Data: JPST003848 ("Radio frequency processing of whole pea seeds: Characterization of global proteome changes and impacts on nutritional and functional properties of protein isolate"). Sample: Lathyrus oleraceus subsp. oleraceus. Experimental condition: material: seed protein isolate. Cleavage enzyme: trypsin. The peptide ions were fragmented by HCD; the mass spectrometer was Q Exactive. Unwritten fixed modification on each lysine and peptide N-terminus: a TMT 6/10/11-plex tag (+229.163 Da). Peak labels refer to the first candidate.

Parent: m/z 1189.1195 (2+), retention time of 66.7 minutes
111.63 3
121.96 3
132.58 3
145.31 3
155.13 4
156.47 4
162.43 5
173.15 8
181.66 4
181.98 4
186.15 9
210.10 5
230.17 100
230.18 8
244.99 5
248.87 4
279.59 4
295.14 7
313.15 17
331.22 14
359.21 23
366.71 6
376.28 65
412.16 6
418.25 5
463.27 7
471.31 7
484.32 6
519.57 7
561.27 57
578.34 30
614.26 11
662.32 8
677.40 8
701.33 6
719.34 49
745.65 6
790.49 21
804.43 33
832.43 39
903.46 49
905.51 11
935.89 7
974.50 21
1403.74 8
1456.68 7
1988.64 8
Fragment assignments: 376.28 = y1, 578.34 = y3, 677.40 = y4, 790.49 = y5, 905.51 = y6, 1403.74 = y10, 359.21 = b1, 561.27 = b3, 662.32 = b4, 719.34 = b5, 832.43 = b6, 903.46 = b7, 974.50 = b8, 701.33 = b5-H2O, 331.22 = a1, 418.25 = a2, 804.43 = a6, 295.14 = internal-PSQ-H2O, 313.15 = internal-PSQ, 614.26 = internal-PSQWD, 230.17 = intact tag
Candidate sequences:
1) ESDTGLAAPSQWDLVSDK: 0.99
Chemical formula: C98[13C]8H167N23[15N]2O36
Precursor mass error: +1.3 ppm
Share of listed intensity explained: 80%
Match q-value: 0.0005
Protein match: 26S proteasome regulatory subunit 7 (KIW84_045619, A0A9D4XKM9)
Taxon: Pisum sativum
Observed mass: 2376.224 Da